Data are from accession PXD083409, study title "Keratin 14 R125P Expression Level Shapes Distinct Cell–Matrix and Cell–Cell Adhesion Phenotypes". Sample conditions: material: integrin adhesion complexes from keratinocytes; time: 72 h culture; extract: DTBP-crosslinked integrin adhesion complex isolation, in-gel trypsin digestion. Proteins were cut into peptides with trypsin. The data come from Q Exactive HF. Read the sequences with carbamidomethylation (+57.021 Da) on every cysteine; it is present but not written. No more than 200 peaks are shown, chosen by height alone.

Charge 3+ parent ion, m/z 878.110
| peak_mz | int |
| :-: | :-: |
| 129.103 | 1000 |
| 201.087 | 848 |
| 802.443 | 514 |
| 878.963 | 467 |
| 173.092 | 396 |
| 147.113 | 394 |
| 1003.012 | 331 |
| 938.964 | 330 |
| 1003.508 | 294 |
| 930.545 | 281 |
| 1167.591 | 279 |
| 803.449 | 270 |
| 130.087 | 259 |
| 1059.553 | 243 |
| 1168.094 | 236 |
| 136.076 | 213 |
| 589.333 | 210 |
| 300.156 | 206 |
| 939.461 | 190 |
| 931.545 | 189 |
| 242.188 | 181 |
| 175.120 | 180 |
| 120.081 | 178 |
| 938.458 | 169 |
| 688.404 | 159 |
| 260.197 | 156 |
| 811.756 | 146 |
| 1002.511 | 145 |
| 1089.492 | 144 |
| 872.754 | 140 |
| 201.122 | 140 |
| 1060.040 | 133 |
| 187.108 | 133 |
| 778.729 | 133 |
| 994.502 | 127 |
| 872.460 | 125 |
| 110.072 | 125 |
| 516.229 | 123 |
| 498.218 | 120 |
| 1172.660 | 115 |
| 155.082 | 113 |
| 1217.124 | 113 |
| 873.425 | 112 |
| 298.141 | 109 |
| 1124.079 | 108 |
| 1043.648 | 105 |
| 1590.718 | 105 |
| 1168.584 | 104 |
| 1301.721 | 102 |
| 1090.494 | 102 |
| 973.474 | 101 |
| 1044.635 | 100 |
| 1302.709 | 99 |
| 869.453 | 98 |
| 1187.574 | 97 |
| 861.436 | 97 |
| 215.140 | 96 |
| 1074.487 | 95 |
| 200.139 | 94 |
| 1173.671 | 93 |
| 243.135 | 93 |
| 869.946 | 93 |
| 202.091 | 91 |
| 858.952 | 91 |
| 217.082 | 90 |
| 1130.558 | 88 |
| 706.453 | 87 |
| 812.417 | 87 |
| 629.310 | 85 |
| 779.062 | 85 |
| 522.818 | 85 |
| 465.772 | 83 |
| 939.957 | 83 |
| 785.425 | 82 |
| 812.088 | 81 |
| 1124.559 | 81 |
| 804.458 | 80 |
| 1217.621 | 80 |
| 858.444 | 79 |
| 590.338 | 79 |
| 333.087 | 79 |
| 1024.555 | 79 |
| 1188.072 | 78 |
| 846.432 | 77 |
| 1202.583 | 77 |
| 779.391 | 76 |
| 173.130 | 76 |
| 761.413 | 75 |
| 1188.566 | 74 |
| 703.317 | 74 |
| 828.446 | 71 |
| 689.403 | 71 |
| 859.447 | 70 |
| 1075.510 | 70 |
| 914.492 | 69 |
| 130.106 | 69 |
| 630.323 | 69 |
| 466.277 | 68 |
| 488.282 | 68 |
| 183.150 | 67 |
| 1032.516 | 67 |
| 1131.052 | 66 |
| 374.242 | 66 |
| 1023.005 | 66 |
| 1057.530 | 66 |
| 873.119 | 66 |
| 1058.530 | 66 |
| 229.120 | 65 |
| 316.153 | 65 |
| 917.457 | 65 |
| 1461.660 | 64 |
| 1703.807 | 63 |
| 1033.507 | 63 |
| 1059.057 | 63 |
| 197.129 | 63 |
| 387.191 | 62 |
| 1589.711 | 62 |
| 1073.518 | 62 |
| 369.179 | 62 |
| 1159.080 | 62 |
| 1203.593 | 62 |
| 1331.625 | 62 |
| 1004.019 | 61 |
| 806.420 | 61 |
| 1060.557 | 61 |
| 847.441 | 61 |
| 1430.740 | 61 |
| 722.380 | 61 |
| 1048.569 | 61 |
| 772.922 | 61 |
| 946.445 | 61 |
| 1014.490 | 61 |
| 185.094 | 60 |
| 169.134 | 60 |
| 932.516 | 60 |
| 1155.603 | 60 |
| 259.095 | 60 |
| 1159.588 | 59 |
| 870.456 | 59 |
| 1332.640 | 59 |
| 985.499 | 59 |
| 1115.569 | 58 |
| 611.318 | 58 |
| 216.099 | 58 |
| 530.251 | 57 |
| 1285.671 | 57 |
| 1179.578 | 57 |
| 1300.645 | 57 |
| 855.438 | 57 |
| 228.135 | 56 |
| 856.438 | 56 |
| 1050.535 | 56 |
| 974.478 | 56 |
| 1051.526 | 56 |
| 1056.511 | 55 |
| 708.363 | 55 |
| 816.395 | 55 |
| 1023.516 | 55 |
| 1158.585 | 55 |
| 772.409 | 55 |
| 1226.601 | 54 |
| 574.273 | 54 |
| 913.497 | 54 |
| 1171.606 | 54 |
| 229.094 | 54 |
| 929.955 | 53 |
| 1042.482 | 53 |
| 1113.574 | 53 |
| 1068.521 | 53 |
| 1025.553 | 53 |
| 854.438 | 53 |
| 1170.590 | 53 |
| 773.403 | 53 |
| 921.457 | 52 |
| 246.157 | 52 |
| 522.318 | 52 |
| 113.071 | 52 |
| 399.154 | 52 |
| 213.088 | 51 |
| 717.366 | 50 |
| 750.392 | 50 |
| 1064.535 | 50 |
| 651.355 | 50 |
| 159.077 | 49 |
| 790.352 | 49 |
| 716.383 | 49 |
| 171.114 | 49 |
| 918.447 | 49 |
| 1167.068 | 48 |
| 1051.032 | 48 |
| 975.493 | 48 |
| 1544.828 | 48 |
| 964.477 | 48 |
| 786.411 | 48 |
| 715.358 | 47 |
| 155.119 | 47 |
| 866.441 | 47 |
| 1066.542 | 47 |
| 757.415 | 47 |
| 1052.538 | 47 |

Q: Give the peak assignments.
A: 147.113 = y1 +K, 260.197 = y2 +L, 374.242 = y3 +N, 488.282 = y4 +N, 589.333 = y5 +T, 688.404 = y6 +V, 802.443 = y7 +N, 930.545 = y8 +K, 465.772 = y8++, 522.318 = y9++ +L, 1172.660 = y10 +E, 1301.721 = y11 +E, 651.355 = y11++, 1430.740 = y12 +E, 772.409 = y13++ +L, 858.444 = y15++ +GD, 938.458 = y16++ +C, 1002.511 = y17++ +K, 1059.057 = y18++ +L, 1167.068 = y20++ +SE, 854.438 = y22+++ +EV, 201.087 = b2 +AE, 300.156 = b3 +V, 387.191 = b4 +S, 516.229 = b5 +E, 629.310 = b6 +L, 757.415 = b7 +K, 917.457 = b8 +C, 1089.492 = b10 +GD, 1202.583 = b11 +L, 1331.625 = b12 +E, 1589.711 = b14 +EE, 129.103 = y1-H2O, 130.087 = y1-NH3, 242.188 = y2-H2O, 785.425 = y7-NH3, 913.497 = y8-NH3, 929.955 = y16-NH3++, 1050.535 = y18-NH3++, 1158.585 = y20-NH3++, 369.179 = b4-H2O, 498.218 = b5-H2O, 173.092 = a2, 298.141 = int. EVS-H2O, 316.153 = int. EVS, 333.087 = int. CGD, 130.106 = y1-H2O isotope, 202.091 = b2 isotope, 466.277 = y8++ isotope, 590.338 = y5 isotope, 689.403 = y6 isotope, 803.449 = y7 isotope, 804.458 = y7 2nd isotope, 858.952 = y15++ isotope, 859.447 = y15++ 2nd isotope, 931.545 = y8 isotope, 938.964 = y16++ isotope, 939.461 = y16++ 2nd isotope, 939.957 = y16++ 3rd isotope, 1003.012 = y17++ isotope, 1003.508 = y17++ 2nd isotope, 1051.032 = y18-NH3++ isotope, 1051.526 = y18-NH3++ 2nd isotope, 1090.494 = b10 isotope, 1159.080 = y20-NH3++ isotope, 1159.588 = y20-NH3++ 2nd isotope, 1173.671 = y10 isotope, 1203.593 = b11 isotope, 1332.640 = b12 isotope, 1590.718 = b14 isotope

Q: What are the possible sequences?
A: AEVSELKCGDLEEELKNVTNNLK (confidence 0.99)